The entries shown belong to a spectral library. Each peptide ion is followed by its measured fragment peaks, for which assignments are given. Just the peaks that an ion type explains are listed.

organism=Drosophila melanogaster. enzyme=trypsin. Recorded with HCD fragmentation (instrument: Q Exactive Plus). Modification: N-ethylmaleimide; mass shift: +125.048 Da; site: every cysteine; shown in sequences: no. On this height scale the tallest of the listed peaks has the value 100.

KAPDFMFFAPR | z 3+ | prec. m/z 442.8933
104.053 28 M immonium
120.081 100 F immonium
175.119 13 y1
191.118 3 internal FA-CO
213.087 6 internal PD
219.113 4 internal FA
255.145 13 y2-NH3
272.172 12 y2
326.183 3 y3-NH3
343.209 20 y3
360.155 18 internal PDF
412.219 4 b4
431.192 4 internal APDF
490.277 47 y4
491.197 8 internal PDFM
531.292 3 a5
542.260 4 b5-NH3
559.287 16 b5
637.346 37 y5
690.328 8 b6
837.397 3 b7
Confidence: 99%

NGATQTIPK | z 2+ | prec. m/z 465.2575
70.066 24 P immonium
84.082 38 K-NH3 immonium
86.097 46 L/I immonium
87.056 26 a1
101.072 10 Q immonium
129.103 56 y1-H2O
130.086 9 y1-NH3
144.077 14 a2
147.113 31 y1
172.072 39 b2
226.155 9 y2-H2O
243.109 12 b3
244.166 100 y2
458.297 11 y4
687.405 30 y6
758.441 10 y7
815.459 9 y8
Confidence: 99%

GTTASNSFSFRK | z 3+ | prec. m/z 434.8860
120.081 100 F immonium
129.103 13 y1-H2O
131.082 64 a2
141.066 15 b2-H2O
145.097 46 internal TA-CO
147.113 10 y1
159.077 51 b2
173.092 37 internal TA
202.082 12 internal SN
242.114 17 b3-H2O
269.161 17 y4²⁺
386.211 11 y6²⁺
428.883 15 p-H2O³⁺
443.232 15 y7²⁺
450.283 17 y3
477.744 9 y8-H2O²⁺
478.238 10 y8-NH3²⁺
486.749 79 y8²⁺
513.261 10 y9-H2O²⁺
522.268 71 y9²⁺
537.315 89 y4
563.786 17 y10-H2O²⁺
572.791 63 y10²⁺
684.383 30 y5
771.415 22 y6
885.457 9 y7
972.490 27 y8
Confidence: 99%